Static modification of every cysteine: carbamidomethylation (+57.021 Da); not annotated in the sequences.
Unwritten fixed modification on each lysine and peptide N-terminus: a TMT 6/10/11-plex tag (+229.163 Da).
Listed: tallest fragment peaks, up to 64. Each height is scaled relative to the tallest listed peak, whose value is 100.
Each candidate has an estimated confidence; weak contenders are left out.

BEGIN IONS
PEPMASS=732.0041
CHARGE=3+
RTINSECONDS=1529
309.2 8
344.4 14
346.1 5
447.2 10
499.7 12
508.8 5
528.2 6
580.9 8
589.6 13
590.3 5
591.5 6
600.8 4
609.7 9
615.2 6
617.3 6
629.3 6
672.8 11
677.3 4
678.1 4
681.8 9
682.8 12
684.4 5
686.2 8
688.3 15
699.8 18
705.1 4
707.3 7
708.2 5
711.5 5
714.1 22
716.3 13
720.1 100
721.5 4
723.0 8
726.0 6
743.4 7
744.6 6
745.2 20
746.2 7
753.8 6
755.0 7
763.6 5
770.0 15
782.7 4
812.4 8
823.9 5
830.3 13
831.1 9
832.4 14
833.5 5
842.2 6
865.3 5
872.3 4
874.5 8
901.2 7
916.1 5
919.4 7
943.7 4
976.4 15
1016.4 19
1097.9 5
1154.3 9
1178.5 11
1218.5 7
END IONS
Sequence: NPSSAGSWN[Deamidated]SGSSGPGSTGNR - fairly high, 95%
Mods: deamidation on N9 | Precursor error: +0.9 ppm | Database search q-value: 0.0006 | Protein match: Fibrinogen alpha chain (FGA, P02671) | Protein positions: 288-308 | Species: Homo sapiens
Assigned peaks:
* 745.2 = y8
* 1016.4 = b8
* 976.4 = y11
* 688.3 = y7
* 832.4 = y9
* 716.3 = b13-H2O++
* 830.3 = b7
* 589.6 = y13++
* 682.8 = y14++
* 1178.5 = y13
* 672.8 = b12-H2O++
* 447.2 = y4
* 609.7 = b10++
* 681.8 = b12++
* 686.2 = b5
* 812.4 = b7-H2O
* 743.4 = b6
* 746.2 = y8 iso1
* 1218.5 = b10
* 755.0 = y16++
* 919.4 = y10
* 629.3 = b11-H2O++
* 753.8 = b14++
* 528.2 = b3
* 833.5 = y9 iso1
* 346.1 = y3
* 865.3 = b17-H2O++

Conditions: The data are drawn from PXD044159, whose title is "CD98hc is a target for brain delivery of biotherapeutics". Species of origin: Homo sapiens. Enzyme: trypsin. Instrument: Orbitrap Fusion (fragmentation by CID). Fragment tolerance: 0.5 m/z.